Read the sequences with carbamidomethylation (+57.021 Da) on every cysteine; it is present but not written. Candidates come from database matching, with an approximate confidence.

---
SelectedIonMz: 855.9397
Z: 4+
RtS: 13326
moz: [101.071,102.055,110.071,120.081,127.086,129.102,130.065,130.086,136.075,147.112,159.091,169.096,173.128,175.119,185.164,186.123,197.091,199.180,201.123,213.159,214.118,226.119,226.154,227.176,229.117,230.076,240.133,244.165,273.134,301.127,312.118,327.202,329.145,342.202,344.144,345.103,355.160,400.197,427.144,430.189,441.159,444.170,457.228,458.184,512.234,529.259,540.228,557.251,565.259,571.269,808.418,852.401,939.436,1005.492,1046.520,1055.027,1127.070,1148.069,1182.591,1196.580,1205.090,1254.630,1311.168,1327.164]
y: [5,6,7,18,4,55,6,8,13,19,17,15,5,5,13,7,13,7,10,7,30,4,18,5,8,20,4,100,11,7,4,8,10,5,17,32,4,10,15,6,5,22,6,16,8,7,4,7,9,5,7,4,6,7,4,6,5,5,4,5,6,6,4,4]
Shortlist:
1. VNDDIIVNWVN[Deamidated]ETLREAKKSSSISSFKDPK - 0.65
2. VNDDIIVN[Deamidated]WVNETLREAKKSSSISSFKDPK - 0.15
3. VNDDIIVNWVNETLREAKKSSSISSFKDPK with an M+1 precursor - 0.05
Source protein: Plastin-2 (LCP1, P13796); Measured neutral mass: 3419.730 Da
Matched peaks (first sequence): 102.055: E immonium; 120.081: F immonium; 129.102: y1-H2O; 130.086: y1-NH3; 147.112: y1; 159.091: W immonium; 173.128: SI-CO internal; 185.164: IV-CO internal; 186.123: a2; 197.091: b2-NH3; 199.180: II-CO internal; 201.123: SI internal; 213.159: IV internal; 214.118: b2; 226.154: y2-H2O; 227.176: II internal; 229.117: DI internal; 230.076: ND internal; 244.165: y2; 273.134: NW-CO internal; 301.127: NW internal; 312.118: b3-NH3; 327.202: IVN internal; 329.145: b3; 342.202: DII internal; 344.144: DDI internal; 345.103: NDD internal; 400.197: VNW internal; 427.144: b4-NH3; 444.170: b4; 457.228: DDII internal; 458.184: NDDI internal; 529.259: a5; 540.228: b5-NH3; 557.251: b5; 808.418: y7; 1182.591: y11

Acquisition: Biological source: Homo sapiens. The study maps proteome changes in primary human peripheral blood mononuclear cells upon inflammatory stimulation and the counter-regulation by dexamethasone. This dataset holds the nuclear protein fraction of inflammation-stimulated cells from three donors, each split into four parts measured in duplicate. Conditions of this sample: material: peripheral blood mononuclear cells; treatment: inflammatory stimulation; extract: nuclear proteins; method: Q Exactive LC-MS/MS. Proteolysis: trypsin. Acquired with HCD fragmentation.